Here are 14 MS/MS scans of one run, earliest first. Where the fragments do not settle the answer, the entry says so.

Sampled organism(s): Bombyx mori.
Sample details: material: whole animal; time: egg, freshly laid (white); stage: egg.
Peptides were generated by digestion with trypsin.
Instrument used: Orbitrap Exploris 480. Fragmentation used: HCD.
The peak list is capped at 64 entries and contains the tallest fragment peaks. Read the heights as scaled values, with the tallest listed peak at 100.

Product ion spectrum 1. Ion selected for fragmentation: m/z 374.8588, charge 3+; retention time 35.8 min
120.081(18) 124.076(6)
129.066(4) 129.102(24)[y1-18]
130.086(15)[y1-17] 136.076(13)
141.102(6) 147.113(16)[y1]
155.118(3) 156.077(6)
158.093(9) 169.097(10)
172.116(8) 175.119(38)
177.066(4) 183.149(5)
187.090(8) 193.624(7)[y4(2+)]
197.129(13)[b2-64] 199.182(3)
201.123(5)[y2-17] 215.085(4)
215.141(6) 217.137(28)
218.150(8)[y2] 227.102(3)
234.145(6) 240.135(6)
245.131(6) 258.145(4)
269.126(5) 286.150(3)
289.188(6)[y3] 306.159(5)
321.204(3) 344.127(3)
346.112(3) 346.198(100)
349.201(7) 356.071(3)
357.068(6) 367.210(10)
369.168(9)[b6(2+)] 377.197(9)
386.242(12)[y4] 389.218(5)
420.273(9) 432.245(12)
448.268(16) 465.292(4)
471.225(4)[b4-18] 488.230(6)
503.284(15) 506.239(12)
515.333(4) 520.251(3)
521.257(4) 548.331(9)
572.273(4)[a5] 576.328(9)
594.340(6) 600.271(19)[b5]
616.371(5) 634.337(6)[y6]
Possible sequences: {"M(ox)LEVE(-h2o)HPAAK": "60%", "M(ox)LE(-h2o)VEHPAAK": "25%", "another sequence or form": "15%"}
Too few site-determining ions to place the modification firmly.
From protein: T-complex protein 1 subunit alpha (101742382, A0A8R2AFN9)

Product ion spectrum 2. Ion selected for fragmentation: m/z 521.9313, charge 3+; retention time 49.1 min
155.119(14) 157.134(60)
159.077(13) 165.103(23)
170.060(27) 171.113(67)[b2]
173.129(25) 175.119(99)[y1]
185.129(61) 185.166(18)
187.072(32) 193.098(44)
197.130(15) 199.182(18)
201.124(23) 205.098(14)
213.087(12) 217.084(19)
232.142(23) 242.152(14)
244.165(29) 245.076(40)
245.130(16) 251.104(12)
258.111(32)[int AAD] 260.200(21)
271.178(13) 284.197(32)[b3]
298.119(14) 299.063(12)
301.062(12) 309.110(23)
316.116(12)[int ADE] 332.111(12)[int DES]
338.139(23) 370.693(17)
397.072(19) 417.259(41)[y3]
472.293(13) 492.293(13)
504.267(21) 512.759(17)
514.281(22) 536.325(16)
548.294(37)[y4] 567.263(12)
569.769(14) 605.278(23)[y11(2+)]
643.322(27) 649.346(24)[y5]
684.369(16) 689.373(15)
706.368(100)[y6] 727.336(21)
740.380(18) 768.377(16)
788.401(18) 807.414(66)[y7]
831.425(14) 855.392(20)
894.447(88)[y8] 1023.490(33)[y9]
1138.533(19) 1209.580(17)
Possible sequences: {"GILAADESTGTMGK(cam)R": "70%", "another sequence or form": "30%"}

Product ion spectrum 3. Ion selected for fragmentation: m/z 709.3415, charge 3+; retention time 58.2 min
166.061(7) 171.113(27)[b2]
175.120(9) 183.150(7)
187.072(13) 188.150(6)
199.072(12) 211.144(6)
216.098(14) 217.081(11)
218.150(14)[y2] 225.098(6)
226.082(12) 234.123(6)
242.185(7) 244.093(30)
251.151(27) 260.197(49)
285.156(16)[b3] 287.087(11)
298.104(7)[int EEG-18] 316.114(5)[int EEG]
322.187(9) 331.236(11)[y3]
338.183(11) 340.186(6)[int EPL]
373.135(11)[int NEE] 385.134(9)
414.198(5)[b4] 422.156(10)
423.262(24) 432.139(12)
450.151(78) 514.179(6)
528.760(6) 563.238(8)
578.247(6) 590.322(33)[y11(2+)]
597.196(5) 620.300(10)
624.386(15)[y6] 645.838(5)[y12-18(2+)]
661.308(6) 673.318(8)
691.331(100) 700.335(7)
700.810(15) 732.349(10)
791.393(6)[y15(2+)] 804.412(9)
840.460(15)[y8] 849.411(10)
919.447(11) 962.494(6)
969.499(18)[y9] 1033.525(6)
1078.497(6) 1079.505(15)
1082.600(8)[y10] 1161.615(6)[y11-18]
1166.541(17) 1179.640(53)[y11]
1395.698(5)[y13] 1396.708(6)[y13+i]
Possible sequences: {"AVNEEGESEPLETDHGVLAK picked at isotope +2": "99%"}
Mods: none; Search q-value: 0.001; From protein: Hemolin (A0A8R2M820)

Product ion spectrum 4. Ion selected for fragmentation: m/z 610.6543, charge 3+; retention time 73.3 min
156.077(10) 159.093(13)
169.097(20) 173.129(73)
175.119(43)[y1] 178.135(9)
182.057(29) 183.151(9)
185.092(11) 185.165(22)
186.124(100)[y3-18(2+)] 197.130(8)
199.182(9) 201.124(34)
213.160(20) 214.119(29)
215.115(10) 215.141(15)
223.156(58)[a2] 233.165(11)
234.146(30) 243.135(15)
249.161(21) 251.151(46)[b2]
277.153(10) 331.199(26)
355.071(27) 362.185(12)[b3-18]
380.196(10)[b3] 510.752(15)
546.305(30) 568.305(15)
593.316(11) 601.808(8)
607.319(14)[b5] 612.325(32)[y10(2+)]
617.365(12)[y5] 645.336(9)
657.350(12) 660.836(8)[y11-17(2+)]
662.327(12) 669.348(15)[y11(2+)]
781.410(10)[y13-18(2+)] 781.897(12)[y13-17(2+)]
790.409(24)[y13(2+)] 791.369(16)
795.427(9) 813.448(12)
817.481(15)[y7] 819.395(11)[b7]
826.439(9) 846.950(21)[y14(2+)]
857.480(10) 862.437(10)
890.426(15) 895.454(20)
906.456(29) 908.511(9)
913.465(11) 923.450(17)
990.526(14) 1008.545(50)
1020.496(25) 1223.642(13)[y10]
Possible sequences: {"HLEINPDH(cam)SIVETLR": "75%", "another sequence or form": "25%"}

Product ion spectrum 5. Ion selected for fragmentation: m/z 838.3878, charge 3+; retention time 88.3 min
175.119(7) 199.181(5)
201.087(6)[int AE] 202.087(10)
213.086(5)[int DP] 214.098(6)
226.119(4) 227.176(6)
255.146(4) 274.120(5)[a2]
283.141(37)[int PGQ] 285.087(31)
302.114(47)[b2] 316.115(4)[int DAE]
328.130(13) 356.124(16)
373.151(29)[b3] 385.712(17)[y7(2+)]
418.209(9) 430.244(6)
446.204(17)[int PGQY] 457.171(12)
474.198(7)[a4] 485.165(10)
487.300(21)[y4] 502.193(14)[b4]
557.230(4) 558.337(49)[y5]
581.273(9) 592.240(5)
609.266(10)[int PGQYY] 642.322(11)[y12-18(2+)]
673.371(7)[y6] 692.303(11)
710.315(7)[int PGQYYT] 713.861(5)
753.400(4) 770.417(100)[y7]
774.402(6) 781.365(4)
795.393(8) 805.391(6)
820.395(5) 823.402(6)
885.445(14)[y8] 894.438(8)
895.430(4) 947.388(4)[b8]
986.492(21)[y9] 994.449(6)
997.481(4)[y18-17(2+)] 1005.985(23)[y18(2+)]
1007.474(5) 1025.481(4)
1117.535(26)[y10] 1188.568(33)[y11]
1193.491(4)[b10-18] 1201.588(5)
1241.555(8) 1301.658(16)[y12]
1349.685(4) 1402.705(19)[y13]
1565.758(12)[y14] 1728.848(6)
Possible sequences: {"WDAEPGQYYTLAMTDPDAPSRK picked at isotope +1": "99%"}
Mods: none; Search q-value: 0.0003; From protein: Phosphatidylethanolamine-binding protein (100101169, A0A8R2GD81)

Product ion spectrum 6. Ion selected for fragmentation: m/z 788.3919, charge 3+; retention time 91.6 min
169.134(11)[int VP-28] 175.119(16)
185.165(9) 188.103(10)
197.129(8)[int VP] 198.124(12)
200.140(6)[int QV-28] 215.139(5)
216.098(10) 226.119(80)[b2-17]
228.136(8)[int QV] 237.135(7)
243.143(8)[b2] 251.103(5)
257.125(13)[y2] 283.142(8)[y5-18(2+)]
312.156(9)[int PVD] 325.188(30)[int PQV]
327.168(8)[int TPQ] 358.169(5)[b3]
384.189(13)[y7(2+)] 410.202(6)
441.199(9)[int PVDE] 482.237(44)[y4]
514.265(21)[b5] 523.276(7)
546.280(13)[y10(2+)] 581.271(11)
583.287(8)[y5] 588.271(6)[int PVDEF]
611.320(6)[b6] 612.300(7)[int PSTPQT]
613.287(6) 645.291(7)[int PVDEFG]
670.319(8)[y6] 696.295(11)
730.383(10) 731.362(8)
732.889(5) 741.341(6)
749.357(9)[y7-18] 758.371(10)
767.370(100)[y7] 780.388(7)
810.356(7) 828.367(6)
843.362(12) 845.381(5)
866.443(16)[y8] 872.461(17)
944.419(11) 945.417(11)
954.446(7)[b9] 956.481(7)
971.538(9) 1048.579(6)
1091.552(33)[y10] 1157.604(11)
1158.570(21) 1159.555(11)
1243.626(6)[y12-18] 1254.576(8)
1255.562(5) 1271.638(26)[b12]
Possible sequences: {"NKDGVPVDEFGLPQVPSTPQTH picked at isotope +1": "99%"}
Mods: none; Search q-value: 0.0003; From protein: Charged multivesicular body protein 5 (A0A8R1WN02)

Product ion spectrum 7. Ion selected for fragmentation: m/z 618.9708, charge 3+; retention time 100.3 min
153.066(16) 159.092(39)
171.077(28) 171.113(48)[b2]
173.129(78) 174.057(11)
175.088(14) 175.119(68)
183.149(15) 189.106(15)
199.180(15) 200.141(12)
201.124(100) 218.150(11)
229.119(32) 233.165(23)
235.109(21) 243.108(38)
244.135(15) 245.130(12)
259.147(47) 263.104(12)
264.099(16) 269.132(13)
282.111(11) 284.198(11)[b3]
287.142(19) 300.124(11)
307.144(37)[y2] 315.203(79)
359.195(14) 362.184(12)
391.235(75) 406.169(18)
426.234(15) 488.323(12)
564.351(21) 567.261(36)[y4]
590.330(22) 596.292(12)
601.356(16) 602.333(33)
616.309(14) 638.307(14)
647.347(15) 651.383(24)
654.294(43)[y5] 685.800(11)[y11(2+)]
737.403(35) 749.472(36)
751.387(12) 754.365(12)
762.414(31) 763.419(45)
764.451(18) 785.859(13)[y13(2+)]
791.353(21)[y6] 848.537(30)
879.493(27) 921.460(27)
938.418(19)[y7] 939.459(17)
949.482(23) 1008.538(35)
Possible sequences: {"GLLSLDGM(ox)LFHSPYC(cam)K picked at isotope +1": "90%"}
Mods: oxidation on M8 and carbamidomethylation on C15; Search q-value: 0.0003; From protein: Hydroxymethylglutaryl-CoA synthase (HMG-S_Bm, A5A798)

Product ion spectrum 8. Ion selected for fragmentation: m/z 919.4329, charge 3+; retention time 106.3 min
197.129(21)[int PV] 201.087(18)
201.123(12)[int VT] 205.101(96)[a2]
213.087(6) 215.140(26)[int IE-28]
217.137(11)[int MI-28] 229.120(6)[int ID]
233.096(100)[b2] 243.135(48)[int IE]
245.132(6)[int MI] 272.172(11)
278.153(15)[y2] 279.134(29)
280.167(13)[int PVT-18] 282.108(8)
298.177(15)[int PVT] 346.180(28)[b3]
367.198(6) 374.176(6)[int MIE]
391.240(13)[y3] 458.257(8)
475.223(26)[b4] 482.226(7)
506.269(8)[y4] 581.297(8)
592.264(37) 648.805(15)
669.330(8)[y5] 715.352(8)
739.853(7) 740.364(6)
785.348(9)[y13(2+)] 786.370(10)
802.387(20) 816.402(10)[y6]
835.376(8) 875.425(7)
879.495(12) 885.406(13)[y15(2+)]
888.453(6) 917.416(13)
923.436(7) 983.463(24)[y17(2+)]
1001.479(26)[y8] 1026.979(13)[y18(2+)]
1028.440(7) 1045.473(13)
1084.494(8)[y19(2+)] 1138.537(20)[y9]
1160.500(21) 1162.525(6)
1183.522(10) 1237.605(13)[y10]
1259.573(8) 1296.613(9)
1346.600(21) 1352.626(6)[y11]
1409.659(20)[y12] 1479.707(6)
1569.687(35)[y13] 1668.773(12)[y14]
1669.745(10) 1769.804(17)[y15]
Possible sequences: {"TMIEIDSPVTVC(cam)GDVHGQFYDLMK picked at isotope +1": "99%"}
Mods: carbamidomethylation on C12; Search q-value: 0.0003; From protein: Serine/threonine-protein phosphatase (cna, Q95P82)

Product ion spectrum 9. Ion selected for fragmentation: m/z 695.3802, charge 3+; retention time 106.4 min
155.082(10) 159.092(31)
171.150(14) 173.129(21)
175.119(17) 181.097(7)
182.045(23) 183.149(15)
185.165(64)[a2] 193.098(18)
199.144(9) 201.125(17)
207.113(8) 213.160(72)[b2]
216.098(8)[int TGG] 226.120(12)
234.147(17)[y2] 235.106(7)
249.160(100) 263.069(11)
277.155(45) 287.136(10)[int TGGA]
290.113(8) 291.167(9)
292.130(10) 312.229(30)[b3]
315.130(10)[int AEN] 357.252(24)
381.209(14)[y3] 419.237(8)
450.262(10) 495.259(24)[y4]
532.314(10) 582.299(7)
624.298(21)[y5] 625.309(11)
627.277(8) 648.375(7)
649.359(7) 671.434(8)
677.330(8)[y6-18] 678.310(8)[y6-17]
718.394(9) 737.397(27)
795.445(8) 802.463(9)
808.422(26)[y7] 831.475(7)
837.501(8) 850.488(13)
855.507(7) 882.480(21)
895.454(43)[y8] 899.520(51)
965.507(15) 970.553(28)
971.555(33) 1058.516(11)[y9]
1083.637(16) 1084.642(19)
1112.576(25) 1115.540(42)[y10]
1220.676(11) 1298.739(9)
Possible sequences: {"IVVVTGGATGIGYSIAENFSK picked at isotope +1": "90%"}
Mods: none; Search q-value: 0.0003; From protein: Alcohol dehydrogenase (101745470, A0A8R2AH85)

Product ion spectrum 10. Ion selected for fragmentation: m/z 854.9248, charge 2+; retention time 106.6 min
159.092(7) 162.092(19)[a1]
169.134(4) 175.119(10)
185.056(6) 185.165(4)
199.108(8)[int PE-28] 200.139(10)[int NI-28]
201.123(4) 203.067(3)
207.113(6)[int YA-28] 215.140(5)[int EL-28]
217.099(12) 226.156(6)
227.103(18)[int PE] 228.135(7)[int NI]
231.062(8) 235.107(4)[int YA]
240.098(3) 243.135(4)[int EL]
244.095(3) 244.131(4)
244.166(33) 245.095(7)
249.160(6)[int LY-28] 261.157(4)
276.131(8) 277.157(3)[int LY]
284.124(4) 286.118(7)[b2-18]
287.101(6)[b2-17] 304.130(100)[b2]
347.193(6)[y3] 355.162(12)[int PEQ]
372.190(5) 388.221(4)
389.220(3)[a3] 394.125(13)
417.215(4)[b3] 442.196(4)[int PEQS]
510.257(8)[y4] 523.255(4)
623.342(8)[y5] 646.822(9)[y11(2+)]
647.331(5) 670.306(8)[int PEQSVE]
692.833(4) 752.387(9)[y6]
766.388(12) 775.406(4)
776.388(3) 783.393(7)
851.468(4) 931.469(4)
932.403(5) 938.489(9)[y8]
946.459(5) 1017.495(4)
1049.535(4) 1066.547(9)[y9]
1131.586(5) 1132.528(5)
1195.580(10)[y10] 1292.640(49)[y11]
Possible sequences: {"(ac)-FNIPEQSVELYAEK": "80%", "another sequence or form": "20%"}

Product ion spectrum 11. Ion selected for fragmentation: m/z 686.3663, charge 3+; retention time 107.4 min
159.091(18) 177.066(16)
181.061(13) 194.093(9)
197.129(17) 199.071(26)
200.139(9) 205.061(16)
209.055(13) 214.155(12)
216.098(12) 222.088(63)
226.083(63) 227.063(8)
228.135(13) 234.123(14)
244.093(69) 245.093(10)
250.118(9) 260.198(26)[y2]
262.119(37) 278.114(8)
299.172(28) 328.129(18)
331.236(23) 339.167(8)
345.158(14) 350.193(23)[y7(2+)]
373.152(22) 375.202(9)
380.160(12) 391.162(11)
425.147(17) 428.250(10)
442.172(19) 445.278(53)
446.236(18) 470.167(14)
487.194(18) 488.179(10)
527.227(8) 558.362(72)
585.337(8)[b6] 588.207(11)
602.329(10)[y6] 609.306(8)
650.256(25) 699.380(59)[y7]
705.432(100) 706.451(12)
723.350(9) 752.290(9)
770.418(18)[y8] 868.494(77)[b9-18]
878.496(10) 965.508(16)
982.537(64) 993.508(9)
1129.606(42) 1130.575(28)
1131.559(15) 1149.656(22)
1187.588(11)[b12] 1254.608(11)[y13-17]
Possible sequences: {"LGPLGFLSTGDEVAPGNNGLK picked at isotope +1": "90%"}
Mods: none; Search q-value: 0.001; From protein: Carboxylic ester hydrolase (Bmcce-7, E1CGA6)

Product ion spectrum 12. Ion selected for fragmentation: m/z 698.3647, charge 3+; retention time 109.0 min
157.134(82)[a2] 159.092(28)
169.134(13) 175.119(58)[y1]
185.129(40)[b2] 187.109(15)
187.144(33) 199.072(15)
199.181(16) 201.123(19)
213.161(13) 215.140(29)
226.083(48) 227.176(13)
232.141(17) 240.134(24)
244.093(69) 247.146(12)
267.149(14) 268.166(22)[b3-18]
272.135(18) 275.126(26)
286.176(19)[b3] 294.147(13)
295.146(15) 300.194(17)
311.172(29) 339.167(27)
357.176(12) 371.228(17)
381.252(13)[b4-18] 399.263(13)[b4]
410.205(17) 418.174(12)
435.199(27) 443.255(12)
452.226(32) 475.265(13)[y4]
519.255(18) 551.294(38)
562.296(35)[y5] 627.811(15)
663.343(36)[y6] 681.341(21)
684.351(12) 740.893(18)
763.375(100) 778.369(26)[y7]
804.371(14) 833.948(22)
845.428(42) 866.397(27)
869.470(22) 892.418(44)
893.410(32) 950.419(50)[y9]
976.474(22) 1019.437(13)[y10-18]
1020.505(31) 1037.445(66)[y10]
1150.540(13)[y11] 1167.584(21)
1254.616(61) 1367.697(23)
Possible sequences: {"AITLIDLTTLSGDDTSSNVR picked at isotope +1": "99%"}
Mods: none; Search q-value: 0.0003; From protein: deoxyribose-phosphate aldolase (A0A8R2AQK8)

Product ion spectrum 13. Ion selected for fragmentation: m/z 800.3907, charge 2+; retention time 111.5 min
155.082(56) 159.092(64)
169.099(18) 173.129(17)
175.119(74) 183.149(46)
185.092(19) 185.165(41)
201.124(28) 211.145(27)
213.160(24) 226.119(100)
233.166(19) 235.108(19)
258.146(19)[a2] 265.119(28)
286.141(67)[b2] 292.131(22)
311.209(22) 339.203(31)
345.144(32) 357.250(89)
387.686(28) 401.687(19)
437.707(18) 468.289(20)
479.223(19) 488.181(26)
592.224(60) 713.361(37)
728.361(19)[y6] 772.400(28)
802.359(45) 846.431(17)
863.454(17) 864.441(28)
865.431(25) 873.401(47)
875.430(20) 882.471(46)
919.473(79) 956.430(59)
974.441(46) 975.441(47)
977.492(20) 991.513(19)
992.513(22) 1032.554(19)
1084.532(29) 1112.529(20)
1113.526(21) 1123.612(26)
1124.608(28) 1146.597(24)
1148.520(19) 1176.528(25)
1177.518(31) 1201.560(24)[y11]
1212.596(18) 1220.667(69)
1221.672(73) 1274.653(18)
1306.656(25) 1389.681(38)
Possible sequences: {"(cam)-IDIGMDVAASEFFK": "25%", "ID(cam)IGMDVAASEFFK": "10%", "another sequence or form": "65%"}
Too few site-determining ions to place the modification firmly.

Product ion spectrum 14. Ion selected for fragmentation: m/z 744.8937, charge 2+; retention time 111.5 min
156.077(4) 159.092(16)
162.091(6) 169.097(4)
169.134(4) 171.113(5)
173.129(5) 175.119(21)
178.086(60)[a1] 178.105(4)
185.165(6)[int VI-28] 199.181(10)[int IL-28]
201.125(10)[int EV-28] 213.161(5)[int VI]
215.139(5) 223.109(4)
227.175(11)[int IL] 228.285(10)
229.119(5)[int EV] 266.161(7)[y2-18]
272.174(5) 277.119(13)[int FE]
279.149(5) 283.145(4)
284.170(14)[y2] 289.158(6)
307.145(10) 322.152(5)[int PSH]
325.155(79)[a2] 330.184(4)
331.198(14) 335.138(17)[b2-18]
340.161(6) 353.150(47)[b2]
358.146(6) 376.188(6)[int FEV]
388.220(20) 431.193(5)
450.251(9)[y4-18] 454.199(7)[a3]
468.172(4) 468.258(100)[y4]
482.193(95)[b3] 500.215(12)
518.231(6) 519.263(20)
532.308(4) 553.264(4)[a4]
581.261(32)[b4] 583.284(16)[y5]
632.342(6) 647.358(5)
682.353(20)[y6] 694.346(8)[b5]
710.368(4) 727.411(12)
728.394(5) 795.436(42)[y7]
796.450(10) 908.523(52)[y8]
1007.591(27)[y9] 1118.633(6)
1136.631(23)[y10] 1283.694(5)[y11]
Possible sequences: {"(ac)-YFEVILVDPSHK": "85%", "another sequence or form": "15%"}
Mods: acetylation on the N-terminus; Mass error: +4.6 ppm; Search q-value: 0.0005; From protein: Ribosomal protein L15 (RpL15, Q5UAS3)